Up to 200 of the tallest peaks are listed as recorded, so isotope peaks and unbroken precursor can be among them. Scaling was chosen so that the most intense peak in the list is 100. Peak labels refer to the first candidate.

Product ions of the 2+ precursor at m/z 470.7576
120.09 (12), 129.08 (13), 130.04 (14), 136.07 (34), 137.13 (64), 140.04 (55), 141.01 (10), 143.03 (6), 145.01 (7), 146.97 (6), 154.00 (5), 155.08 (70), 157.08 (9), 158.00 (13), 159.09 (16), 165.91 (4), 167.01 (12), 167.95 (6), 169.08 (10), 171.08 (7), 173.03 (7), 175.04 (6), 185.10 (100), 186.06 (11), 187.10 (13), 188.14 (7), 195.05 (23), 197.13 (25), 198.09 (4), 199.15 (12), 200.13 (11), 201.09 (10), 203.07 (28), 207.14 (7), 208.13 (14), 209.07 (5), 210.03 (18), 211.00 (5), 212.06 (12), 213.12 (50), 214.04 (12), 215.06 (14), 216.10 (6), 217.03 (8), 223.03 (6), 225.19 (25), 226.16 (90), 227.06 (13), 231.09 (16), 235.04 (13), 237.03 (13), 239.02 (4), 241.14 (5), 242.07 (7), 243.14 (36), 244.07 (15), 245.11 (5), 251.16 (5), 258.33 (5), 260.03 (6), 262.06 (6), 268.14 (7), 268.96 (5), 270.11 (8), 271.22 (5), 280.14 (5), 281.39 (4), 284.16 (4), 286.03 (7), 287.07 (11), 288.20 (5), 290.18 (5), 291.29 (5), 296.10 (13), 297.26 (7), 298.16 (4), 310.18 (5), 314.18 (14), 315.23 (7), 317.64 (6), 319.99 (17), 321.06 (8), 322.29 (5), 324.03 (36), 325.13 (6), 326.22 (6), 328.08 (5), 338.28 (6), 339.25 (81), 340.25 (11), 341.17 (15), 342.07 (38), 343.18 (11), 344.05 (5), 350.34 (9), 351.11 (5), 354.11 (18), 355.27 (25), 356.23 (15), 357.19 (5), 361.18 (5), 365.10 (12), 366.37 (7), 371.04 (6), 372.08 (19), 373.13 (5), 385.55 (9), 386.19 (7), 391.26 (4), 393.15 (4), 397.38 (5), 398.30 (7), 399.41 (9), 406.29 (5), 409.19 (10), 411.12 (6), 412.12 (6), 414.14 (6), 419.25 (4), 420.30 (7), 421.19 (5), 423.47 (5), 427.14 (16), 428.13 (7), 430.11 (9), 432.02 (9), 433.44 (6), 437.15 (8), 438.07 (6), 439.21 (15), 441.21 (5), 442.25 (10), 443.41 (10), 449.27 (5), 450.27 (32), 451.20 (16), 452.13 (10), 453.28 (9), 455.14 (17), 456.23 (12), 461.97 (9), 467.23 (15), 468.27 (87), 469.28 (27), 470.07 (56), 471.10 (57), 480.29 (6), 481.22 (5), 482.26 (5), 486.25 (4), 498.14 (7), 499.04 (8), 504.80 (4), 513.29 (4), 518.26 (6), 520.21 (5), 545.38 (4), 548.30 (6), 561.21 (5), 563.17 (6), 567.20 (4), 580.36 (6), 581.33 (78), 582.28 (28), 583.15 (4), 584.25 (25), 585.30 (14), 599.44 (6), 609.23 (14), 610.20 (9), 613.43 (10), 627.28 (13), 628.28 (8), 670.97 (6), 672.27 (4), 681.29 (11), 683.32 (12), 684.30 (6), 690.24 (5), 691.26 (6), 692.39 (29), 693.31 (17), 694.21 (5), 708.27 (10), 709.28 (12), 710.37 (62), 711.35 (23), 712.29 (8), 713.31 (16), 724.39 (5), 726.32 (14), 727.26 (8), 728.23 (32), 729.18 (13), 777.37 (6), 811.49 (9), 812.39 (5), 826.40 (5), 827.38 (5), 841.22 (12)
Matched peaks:
- 226.16: y2
- 468.27: y4
- 339.25: y3
- 581.33: y5
- 155.08: y1
- 137.13: y1-H2O
- 710.37: y6
- 213.12: b2-H2O
- 342.07: b3-H2O
- 692.39: y6-H2O
- 582.28: y5 isotope
- 203.07: a2
- 469.28: y4 isotope
- 584.25: b5-H2O
- 711.35: y6 isotope
- 693.31: y6-H2O isotope
- 455.14: b4-H2O
- 231.09: b2
- 208.13: y2-H2O
- 811.49: y7
- 461.97: precursor-H2O 2+
- 812.39: y7 isotope
What it could be: {"ETELELAK[Label:13C(6)15N(2)]": "99%"}
Theoretical neutral mass: 939.5004 Da | Precursor mass error: +0.2 ppm | Intensity explained: 31% | Bond coverage: 7 of 7 | Stretches of unproven order: none

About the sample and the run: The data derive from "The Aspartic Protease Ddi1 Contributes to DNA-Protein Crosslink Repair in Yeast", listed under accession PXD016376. organism=Saccharomyces cerevisiae. The sample: material: chromatin fraction. Protein digestion was performed with trypsin. Precursors were fragmented using HCD; instrument: Orbitrap Fusion. Fragment masses are of low resolution, good to about 0.5 m/z.